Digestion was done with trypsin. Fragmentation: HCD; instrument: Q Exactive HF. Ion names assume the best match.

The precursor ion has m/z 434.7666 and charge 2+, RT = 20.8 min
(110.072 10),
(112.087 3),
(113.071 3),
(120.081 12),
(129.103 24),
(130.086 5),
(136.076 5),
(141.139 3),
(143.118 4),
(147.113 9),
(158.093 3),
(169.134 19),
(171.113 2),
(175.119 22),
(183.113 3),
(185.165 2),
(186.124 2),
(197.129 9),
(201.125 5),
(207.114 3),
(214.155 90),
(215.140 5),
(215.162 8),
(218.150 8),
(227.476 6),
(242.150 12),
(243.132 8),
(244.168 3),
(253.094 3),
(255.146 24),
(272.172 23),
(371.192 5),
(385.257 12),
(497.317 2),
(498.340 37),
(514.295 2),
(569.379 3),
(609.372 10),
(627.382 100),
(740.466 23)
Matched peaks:
- y1 +R, 175.119
- y2 +P, 272.172
- y3 +L, 385.257
- y4 +I, 498.340
- y5 +E, 627.382
- y6 +L, 740.466
- b2 +QL, 242.150
- b3 +E, 371.192
- y1-NH3, 158.093
- y2-NH3, 255.146
- y5-H2O, 609.372
- a2, 214.155
- LE-CO internal, 215.140
- LE internal, 243.132
- imm R-NH3, 112.087
Likeliest peptide: QLEILPR
Reliability: 99%
Modified residues: none | Formula: C39H69N11O11 | Explained intensity: 71% | Cleavages seen: 6 of 6 | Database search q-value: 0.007 | Neutral mass: 867.519 Da | Order not shown by the fragments: none